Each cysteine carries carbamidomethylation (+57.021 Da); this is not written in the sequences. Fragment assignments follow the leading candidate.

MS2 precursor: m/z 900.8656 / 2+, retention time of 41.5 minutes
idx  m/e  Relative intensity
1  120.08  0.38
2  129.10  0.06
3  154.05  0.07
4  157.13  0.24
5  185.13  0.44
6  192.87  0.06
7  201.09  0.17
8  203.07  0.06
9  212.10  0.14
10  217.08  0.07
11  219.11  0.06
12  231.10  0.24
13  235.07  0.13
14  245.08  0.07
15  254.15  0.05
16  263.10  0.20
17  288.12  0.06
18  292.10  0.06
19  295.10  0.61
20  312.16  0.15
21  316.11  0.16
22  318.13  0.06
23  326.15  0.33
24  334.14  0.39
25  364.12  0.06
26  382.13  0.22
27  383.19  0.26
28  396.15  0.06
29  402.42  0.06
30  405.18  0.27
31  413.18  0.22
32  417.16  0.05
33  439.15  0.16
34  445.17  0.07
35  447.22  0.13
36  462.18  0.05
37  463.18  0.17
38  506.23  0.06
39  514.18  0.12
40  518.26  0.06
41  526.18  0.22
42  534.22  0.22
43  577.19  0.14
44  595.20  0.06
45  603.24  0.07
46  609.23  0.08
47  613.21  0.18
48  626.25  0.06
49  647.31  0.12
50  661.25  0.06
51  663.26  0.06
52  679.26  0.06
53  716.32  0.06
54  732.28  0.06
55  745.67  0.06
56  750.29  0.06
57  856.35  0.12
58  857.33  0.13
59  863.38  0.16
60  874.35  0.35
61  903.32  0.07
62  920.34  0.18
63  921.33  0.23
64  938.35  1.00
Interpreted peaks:
* 295.10 = y2
* 382.13 = y3
* 439.15 = y4
* 526.18 = y5
* 613.21 = y6
* 938.35 = y9
* 185.13 = b2
* 447.22 = b4
* 518.26 = b5
* 647.31 = b6
* 863.38 = b8
* 231.10 = y2-CH4SO
* 318.13 = y3-CH4SO
* 364.12 = y3-H2O
* 462.18 = y5-CH4SO
* 595.20 = y6-H2O
* 663.26 = y7-CH4SO
* 874.35 = y9-CH4SO
* 920.34 = y9-H2O
* 921.33 = y9-NH3
* 716.32 = b7-H2O
* 157.13 = a2
* 201.09 = internal AE
* 212.10 = internal PN
* 217.08 = internal ES
* 219.11 = internal AF
* 235.07 = internal SM[+15.9949]
* 263.10 = internal FD
* 288.12 = internal AES
* 292.10 = internal GSM[+15.9949]
* 316.11 = internal DAE
* 326.15 = internal PNN
* 334.14 = internal AFD
* 405.18 = internal AFDA
* 413.18 = internal PNNS
* 417.16 = internal AESE
* 463.18 = internal FDAE
* 120.08 = imm. F
Best candidate: IAFDAESEPNNSSGSM[+15.9949]E
Confidence: secure
Modified residues: oxidation on M16; Elemental formula: C72H109N19O33S; Intensity explained: 77%; Bond coverage: 10 of 16; Protein match: Engulfment and cell motility protein 1 (ELMO1, Q92556); Residues: 330-346

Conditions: The sample was obtained from Homo sapiens. Sample conditions: material: T lymphocyte nuclei; silac mix: resting vs IL-2 stimulated 5 min. Dissociation method: HCD.